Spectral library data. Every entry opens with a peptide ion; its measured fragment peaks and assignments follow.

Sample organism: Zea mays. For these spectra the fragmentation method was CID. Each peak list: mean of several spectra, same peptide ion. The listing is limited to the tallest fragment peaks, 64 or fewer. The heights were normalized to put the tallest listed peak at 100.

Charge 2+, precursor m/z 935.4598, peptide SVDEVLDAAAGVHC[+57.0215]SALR
899.439,100 y8
743.351,87 y6
431.169,78 b4
970.475,74 y9
530.238,74 b5
1041.515,68 y10
842.402,66
1227.573,49 y12
758.346,48 b7
606.293,48 y5
1112.551,46 y11
643.321,41 b6
671.330,38 y13^2 13C
829.383,35 b8
502.245,35 a5
670.830,34 y13^2
512.226,33 b5-H2O
811.370,30 b8-H2O
926.443,28 precursor-H2O^2
1340.655,24 y13
446.266,21 y4
1028.479,16 b11
1264.604,12 b13
Assignment confidence: almost certain

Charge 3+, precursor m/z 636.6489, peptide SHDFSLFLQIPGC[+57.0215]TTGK
720.324,100 y7
834.362,54 b7
687.302,20 b6
360.665,18 y7^2
1075.504,16 b9
833.400,15 y8
835.354,12 b7 13C
722.327,9
669.296,8 b6-H2O
772.446,8
947.460,7 b8
623.276,6 y6
948.440,6
723.313,5
1075.557,5
919.458,5 a8
499.192,5
574.216,5 b5
961.478,5 y9
862.875,4
487.186,4 b4
459.186,4 a4
340.117,4 b3
702.891,4
754.383,4
586.787,4
671.315,4
807.364,4
809.844,4
620.267,4
798.904,4
338.150,4
538.256,4 b9^2
408.669,4
524.260,4
822.346,4
632.595,4
475.733,3
555.731,3
625.275,3
799.867,3
406.230,3 y4
268.130,3
744.320,3
899.886,3
566.245,3 y5
702.293,3
898.401,3
949.483,3
421.247,3
1110.461,3
543.312,3
483.212,3
848.952,3
540.242,3
816.890,3
233.158,3
595.314,3
905.404,3
1098.486,3
768.895,3
611.310,3 y11^2
783.377,3
676.824,3
Assignment confidence: almost certain